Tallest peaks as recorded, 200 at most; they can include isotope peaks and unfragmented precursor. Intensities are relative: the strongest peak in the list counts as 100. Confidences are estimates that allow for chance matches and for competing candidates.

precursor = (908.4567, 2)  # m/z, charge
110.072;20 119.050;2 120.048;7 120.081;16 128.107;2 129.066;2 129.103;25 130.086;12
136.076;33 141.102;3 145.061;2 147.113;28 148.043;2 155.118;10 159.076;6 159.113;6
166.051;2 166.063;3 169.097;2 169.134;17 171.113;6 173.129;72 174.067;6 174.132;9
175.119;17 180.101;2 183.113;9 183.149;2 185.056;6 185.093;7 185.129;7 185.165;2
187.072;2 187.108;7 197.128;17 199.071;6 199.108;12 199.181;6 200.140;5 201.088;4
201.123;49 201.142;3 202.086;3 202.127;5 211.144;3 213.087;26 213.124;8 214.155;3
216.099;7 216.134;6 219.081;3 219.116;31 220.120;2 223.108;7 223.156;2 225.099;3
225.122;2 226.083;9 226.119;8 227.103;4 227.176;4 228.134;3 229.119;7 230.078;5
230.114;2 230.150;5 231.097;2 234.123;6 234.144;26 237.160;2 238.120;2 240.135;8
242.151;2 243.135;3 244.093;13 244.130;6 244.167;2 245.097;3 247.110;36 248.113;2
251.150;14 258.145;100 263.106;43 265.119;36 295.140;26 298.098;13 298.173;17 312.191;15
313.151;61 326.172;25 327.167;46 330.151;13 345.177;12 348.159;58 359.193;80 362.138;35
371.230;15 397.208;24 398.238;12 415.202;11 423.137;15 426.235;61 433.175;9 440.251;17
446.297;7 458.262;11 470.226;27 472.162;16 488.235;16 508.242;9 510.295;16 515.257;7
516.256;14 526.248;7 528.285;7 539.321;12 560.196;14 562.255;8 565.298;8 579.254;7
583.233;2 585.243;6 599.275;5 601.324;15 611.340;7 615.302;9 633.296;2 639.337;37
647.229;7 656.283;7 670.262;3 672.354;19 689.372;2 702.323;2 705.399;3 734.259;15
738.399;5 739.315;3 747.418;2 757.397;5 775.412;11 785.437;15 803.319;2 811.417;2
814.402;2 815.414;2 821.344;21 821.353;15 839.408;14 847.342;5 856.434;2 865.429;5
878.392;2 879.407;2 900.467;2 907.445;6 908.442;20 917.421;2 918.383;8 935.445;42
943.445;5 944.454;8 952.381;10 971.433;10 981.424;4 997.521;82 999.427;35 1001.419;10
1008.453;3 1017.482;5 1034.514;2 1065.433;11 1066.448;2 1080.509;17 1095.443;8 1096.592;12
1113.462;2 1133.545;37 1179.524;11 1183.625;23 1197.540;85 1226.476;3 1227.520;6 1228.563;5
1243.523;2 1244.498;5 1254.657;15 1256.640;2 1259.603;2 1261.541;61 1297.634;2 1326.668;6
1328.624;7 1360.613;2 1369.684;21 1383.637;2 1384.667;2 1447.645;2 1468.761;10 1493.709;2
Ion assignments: [(258.145, "int(ASV)"), (997.521, "y9+"), (359.193, "y3+"), (173.129, "a2+"), (348.159, "b3+"), (201.123, "b2+"), (639.337, "int(PDIALE)"), (362.138, "int(M(ox)VD)"), (147.113, "y1+"), (470.226, "y4-H2O+"), (326.172, "int(PDI)"), (129.103, "y1-H2O+"), (397.208, "int(PDIA)"), (1183.625, "y11+"), (1369.684, "y13+"), (672.354, "y6+"), (488.235, "y4+"), (510.295, "int(PDIAL)"), (601.324, "y5+"), (785.437, "y7+"), (1254.657, "y12+"), (330.151, "b3-H2O+"), (130.086, "y1-NH3+"), (1096.592, "y10+"), (1468.761, "y14+"), (183.113, "b2-H2O+"), (174.132, "a2+ M+1"), (433.175, "int(M(ox)VDA)"), (562.255, "b5+"), (240.135, "int(ASV-H2O)"), (244.130, "y2-H2O+"), (202.127, "b2+ M+1"), (633.296, "b6+"), (856.434, "y16-NH3++"), (900.467, "y8+")]
Ranking:
  SLM(ox)VDASVPDIALEPDK | 99%
Chemical formula: C78H130N18O29S; Monoisotopic mass: 1814.8972 Da; Precursor error: +0.9 ppm; Share of listed intensity explained: 35%; Observed mass: 1814.899 Da; Cleavage: one end was not made by the enzyme

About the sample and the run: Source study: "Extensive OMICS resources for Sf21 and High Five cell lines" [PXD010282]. The study's record names Spodoptera frugiperda and Trichoplusia ni. The sample: strain: Sf21; material: cells; extract: tryptic peptides, high pH reversed-phase prefractionated; method: MaxQuant Andromeda peak list, HCD FTMS. Digestion of the proteins employed trypsin. Peaks come from MaxQuant's processed lists, in which most multiply charged fragments are given as 1+.